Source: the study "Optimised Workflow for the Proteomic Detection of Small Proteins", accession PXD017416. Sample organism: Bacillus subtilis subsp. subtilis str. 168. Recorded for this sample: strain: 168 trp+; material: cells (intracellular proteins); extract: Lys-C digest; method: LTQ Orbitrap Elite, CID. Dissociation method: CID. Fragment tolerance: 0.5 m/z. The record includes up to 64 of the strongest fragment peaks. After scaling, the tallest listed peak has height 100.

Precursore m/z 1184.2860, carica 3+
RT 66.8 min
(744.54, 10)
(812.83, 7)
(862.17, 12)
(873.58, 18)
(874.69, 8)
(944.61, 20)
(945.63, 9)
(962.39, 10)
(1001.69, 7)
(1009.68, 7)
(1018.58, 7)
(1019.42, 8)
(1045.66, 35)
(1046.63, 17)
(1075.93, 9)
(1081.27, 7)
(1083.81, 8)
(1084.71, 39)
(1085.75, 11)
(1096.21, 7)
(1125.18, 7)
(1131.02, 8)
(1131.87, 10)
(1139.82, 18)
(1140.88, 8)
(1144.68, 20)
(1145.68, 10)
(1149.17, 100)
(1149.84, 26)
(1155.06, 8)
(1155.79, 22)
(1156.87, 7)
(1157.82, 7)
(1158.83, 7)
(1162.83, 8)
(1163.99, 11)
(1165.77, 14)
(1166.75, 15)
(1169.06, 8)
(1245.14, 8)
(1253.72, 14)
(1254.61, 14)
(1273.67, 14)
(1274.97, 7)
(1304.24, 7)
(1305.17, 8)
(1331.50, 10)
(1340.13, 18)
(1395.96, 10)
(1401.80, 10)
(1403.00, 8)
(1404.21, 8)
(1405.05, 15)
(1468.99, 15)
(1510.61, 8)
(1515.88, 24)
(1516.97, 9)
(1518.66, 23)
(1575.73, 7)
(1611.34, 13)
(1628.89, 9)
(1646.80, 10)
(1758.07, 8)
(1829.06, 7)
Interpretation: GGAM(ox)RVPTPNVSLVDLVAELNQEVTAEEVNAALK 0.99
Modified residues: oxidation on M4 | Chemical formula: C152H256N42O53S | Theoretical neutral mass: 3549.8349 Da | Precursor mass error: +0.4 ppm | Explained intensity: 51% | Cleavages seen: 14 of 33 | Species: Bacillus subtilis | Observed mass: 3549.836 Da | Residues the ladder does not order: G1-V17, N30-A32, L33-K34
Interpreted peaks:
y(7): 744.54
b(17)++: 862.17
y(8): 873.58
y(8) 13C: 874.69
y(9): 944.61
y(9) 13C: 945.63
b(19)++: 962.39
b(20)-H2O++: 1009.68
b(20)++: 1018.58
y(10): 1045.66
y(10) 13C: 1046.63
b(21)++: 1075.93
b(22)++: 1139.82
y(11): 1144.68
y(11) 13C: 1145.68
b(12)-H2O or y(33)+++: 1165.77
b(12)-NH3: 1166.75
b(24)++: 1253.72
y(12): 1273.67
b(25)++: 1304.24
b(26)++: 1340.13
b(14) or b(27)-NH3++: 1395.96
y(13): 1401.80
y(13) 13C: 1403.00
b(27)++: 1404.21
b(28)++: 1468.99
y(14): 1515.88
y(14) 13C: 1516.97
b(29)++: 1518.66
y(15): 1628.89
b(32)++: 1646.80
y(16): 1758.07
y(17): 1829.06